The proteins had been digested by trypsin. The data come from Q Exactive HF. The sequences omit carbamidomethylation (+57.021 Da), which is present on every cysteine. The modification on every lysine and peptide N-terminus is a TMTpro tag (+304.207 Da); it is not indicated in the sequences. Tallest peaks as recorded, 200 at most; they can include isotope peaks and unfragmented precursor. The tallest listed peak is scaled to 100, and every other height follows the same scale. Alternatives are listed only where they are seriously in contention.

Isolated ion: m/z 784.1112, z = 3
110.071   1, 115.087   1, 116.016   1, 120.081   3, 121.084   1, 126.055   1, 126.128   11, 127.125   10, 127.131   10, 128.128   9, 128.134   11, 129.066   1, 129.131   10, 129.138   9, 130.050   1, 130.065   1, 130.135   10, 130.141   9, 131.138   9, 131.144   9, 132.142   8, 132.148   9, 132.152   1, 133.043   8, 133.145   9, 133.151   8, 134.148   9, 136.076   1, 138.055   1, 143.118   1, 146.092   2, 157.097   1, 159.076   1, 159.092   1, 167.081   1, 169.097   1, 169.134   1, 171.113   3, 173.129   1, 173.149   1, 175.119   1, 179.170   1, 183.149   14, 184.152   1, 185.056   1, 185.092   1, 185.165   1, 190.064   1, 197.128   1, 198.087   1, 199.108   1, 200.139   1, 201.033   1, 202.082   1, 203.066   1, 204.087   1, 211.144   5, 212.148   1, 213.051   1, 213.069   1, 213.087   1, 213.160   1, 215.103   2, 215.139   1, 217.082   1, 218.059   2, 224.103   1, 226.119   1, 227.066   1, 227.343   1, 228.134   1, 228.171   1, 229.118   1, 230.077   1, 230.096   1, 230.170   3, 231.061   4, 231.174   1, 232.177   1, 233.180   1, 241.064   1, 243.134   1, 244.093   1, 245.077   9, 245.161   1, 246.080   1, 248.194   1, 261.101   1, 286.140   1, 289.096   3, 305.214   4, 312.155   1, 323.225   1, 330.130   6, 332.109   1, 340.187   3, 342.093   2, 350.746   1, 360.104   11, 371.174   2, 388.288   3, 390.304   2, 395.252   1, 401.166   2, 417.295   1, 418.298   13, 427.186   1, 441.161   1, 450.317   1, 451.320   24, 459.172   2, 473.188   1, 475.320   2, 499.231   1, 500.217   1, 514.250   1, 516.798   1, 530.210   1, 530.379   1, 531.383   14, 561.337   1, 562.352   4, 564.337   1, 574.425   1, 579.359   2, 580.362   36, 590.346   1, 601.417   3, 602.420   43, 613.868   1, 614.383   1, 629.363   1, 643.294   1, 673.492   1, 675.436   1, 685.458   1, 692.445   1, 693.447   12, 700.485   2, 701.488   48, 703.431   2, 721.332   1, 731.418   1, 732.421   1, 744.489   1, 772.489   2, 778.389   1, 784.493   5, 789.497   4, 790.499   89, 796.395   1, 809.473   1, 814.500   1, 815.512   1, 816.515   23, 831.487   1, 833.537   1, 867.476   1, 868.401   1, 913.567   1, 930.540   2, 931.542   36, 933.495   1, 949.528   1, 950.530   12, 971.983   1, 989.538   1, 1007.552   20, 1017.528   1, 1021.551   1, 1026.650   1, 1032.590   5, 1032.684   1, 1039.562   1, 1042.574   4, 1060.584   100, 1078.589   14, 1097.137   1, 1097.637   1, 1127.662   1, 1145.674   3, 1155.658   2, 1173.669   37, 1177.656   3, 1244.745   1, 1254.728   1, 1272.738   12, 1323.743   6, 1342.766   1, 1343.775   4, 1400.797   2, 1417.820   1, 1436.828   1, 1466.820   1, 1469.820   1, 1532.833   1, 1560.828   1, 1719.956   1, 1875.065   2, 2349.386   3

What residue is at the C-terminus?
Lysine [K].

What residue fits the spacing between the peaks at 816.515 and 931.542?
Here the gap is 115.027, a match for aspartate (D) with its residue mass of 115.027.

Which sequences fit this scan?
ILAVDDELVAGCPIEK (99%)

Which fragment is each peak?
451.32  y1
580.36  y2
693.45  y3
790.50  y4
950.53  y5
1007.55  y6
1078.59  y7
1177.66  y8
418.30  b1
531.38  b2
602.42  b3
701.49  b4
816.52  b5
931.54  b6
1060.58  b7
1173.67  b8
1272.74  b9
1343.78  b10
1400.80  b11
1560.83  b12
562.35  y2-18
675.44  y3-18
772.49  y4-18
933.50  y5-17
989.54  y6-18
1042.57  b7-18
1155.66  b8-18
1254.73  b9-18
390.30  a1
574.43  a3
673.49  a4
1032.59  a7
1145.67  a8
1244.75  a9
1532.83  a12
129.07  internal AG
143.12  internal AV-28
171.11  internal AV
183.15  internal PI-28
185.17  internal LV-28
190.06  internal GC-28
203.07  internal DD-28
211.14  internal PI
213.16  internal LV
215.10  internal VD
215.14  internal EL-28
217.08  internal DE-28
218.06  internal GC
227.07  internal DE-18
228.13  internal VAG
231.06  internal DD
243.13  internal EL
245.08  internal DE
286.14  internal AVD
289.10  internal AGC
330.13  internal VDD
340.19  internal PIE
342.09  internal DDE-18
360.10  internal DDE
371.17  internal CPI
401.17  internal AVDD
459.17  internal VDDE
473.19  internal DDEL
500.22  internal CPIE
133.04  immonium C(cam)
305.21  cleaved tag
126.13  reporter
127.13  reporter
127.13  reporter
128.13  reporter
128.13  reporter
129.13  reporter
129.14  reporter
130.14  reporter
130.14  reporter
131.14  reporter
131.14  reporter
132.14  reporter
132.15  reporter
132.15  reporter
133.15  reporter
133.15  reporter
134.15  reporter
184.15  internal PI-28 M+1
212.15  internal PI M+1
246.08  internal DE M+1

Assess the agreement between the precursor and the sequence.
That is an error of +0.3 ppm, since the calculated m/z is 784.1110.

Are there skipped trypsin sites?
No site was missed.

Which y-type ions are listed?
y1, y2, y3, y4, y5, y6, y7 and y8.